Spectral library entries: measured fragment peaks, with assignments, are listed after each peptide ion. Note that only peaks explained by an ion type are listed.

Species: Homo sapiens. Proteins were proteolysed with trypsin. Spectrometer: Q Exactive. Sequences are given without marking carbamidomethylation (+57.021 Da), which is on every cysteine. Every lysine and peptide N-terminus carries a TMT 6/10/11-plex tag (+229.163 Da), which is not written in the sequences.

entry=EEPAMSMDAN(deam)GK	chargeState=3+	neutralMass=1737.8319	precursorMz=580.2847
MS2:
141.102 (12.47) [internal-PA-28]
159.076 (11.83) [internal-DA-28]
169.097 (19.14) [internal-PA]
187.071 (5.05) [internal-DA]
191.084 (23.94) [internal-MS-28]
201.069 (8.05) [internal-MS-18]
219.079 (17.35) [internal-MS]
230.170 (83.33) [intact tag]
247.074 (7.92) [internal-MD]
331.217 (13.02) [a1]
334.106 (7.84) [internal-SMD]
359.212 (37.70) [b1]
376.275 (63.48) [y1]
433.296 (85.48) [y2]
460.259 (21.88) [a2]
488.254 (84.85) [b2]
530.315 (6.91) [y3-18]
531.297 (4.57) [y3-17]
548.323 (54.75) [y3]
585.306 (26.42) [b3]
601.350 (4.00) [y4-18]
619.359 (21.63) [y4]
628.348 (43.78) [a4]
656.343 (100.00) [b4]
716.379 (4.67) [y5-18]
734.386 (13.40) [y5]
759.387 (13.24) [a5]
787.383 (27.93) [b5]
846.420 (6.14) [a6]
856.405 (18.33) [b6-18]
874.415 (10.83) [b6]
$$$$
Posterior probability: 99%

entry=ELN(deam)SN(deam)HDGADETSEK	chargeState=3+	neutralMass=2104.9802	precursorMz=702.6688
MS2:
110.071 (100.00) [imm(H)]
173.056 (4.31) [internal-DG]
217.082 (1.68) [internal-SE]
225.098 (7.40) [internal-N(deam)H-28]
230.170 (64.06) [intact tag]
244.093 (4.22) [internal-DGA]
245.077 (2.60) [internal-DE]
253.093 (16.61) [internal-N(deam)H]
310.116 (3.38) [internal-HDG]
322.115 (3.42) [internal-SN(deam)H-18]
331.218 (9.86) [a1]
340.126 (5.65) [internal-SN(deam)H]
359.120 (2.14) [internal-DGAD]
359.213 (32.52) [b1]
368.120 (3.78) [internal-N(deam)HD]
376.276 (29.59) [y1]
381.151 (2.10) [internal-HDGA]
444.302 (5.59) [a2]
454.719 (5.23) [b6-18^2]
455.153 (7.89) [internal-N(deam)SN(deam)H]
463.725 (16.27) [b6^2]
472.297 (20.97) [b2]
487.309 (2.83) [y2-18]
505.319 (16.94) [y2]
512.233 (11.16) [b7-18^2]
521.239 (22.71) [b7^2]
540.744 (6.29) [b8-18^2]
549.749 (15.25) [b8^2]
574.341 (1.69) [y3-18]
576.261 (1.96) [b9-18^2]
585.268 (3.67) [b9^2]
587.324 (64.50) [b3]
592.351 (30.08) [y3]
633.774 (2.72) [b10-18^2]
642.781 (10.14) [b10^2]
646.361 (3.33) [a4]
656.343 (3.35) [b4-18]
659.308 (1.72) [y10^2]
674.356 (15.25) [b4]
693.398 (25.05) [y4]
771.372 (7.48) [b5-18]
789.383 (81.88) [b5]
804.429 (8.17) [y5-18]
822.441 (14.55) [y5]
919.450 (2.02) [y6-18]
926.437 (2.64) [b6]
937.468 (14.28) [y6]
1008.506 (5.33) [y7]
1041.461 (1.81) [b7]
1047.510 (1.98) [y8-18]
1065.525 (11.22) [y8]
1180.555 (6.24) [y9]
$$$$
Posterior probability: 99%